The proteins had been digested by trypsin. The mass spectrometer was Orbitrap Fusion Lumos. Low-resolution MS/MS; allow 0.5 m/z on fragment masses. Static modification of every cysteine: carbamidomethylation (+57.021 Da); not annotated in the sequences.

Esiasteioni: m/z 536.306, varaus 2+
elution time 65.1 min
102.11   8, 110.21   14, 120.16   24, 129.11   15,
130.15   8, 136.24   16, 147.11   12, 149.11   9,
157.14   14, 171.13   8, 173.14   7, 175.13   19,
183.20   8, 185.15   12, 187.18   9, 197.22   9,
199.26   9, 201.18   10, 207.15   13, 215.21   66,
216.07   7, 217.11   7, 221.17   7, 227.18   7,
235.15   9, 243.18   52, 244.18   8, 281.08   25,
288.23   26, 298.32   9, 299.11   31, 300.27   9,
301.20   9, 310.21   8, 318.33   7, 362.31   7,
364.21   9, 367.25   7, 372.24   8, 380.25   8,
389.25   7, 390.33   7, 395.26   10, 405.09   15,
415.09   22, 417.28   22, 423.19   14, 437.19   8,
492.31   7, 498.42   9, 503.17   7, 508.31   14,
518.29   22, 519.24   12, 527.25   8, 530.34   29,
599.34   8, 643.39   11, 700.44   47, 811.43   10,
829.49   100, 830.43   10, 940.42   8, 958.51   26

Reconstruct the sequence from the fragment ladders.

For precursor m/z 536.306 and charge 2+: neutral mass 1070.597 Da.

With water plus a proton (19.018) as the starting point, the y ladder from the C-terminus reads:
y1 175.13: +156.11 = R
y2 288.23: +113.10 = L/I
y3 417.28: +129.05 = E
y4 530.34: +113.06 = L/I
y5 643.39: +113.05 = L/I
y6 700.44: +57.05 = G
y7 829.49: +129.05 = E
y8 958.51: +129.02 = E
Remaining mass between the last y ion and MH+: 113.09 = L/I

b ions, from the N-terminus, starting at a proton (1.007):
b2 243.18: +242.17 = a gap (could be E + L/I, or K/Q + N, in either order)
b3 372.24: +129.06 = E

The matched peptide reads LEEGLIELR and has a calculated mass of 1070.597 Da. The masses do not tell L from I, so that choice is not read from the ladders.

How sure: near certain
Labelled peaks: 157.14 y1-H2O, 175.13 y1, 215.21 a2, 243.18 b2, 288.23 y2, 372.24 b3, 417.28 y3, 527.25 prec-H2O^2, 530.34 y4, 643.39 y5, 700.44 y6, 811.43 y7-H2O, 829.49 y7, 830.43 y7 M+1, 958.51 y8